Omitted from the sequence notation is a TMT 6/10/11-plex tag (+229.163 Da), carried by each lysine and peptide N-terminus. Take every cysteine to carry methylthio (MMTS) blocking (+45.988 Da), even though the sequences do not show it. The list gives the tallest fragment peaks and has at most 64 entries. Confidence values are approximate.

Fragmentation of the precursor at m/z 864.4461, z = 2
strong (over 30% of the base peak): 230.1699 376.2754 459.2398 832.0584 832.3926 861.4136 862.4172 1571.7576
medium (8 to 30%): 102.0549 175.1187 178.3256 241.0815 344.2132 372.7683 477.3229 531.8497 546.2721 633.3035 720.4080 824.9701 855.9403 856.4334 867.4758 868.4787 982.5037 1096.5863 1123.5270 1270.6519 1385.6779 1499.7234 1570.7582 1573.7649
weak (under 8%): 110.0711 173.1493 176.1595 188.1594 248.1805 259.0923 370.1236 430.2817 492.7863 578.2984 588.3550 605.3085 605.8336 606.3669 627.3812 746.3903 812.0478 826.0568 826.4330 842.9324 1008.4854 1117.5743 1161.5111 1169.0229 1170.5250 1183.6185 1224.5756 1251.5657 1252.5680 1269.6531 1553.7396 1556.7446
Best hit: NDSSLDFNETK
ID confidence: secure, 99%
PTMs: only the fixed ones
Molecular formula: C68[13C]8H120N16[15N]2O27
Intensity explained: 46%
Bond coverage: 10 of 10
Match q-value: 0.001
Measured neutral mass: 1726.878 Da
Stretches of unproven order: none
Peaks accounted for:
376.2754  y1
477.3229  y2
606.3669  y3
720.4080  y4
867.4758  y5
982.5037  y6
1269.6531  y9
344.2132  b1
459.2398  b2
546.2721  b3
633.3035  b4
746.3903  b5
861.4136  b6
1008.4854  b7
1251.5657  b9
588.3550  y3-H2O
605.3085  a4
855.9403  p-NH3^2
102.0549  E immonium
230.1699  intact tag
862.4172  b6 13C

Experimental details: The sample analysed here came from Mus musculus. Conditions of this sample: strain: C57BL/6J; material: quadriceps muscle; extract: TiO2 phosphopeptide enrichment (acetyl-lysine flow-through); sex: female; mixed groups: young, aged, aged + Corylin, pooled reference. Peptides were produced with trypsin as the protease. Acquired on Orbitrap Fusion Lumos.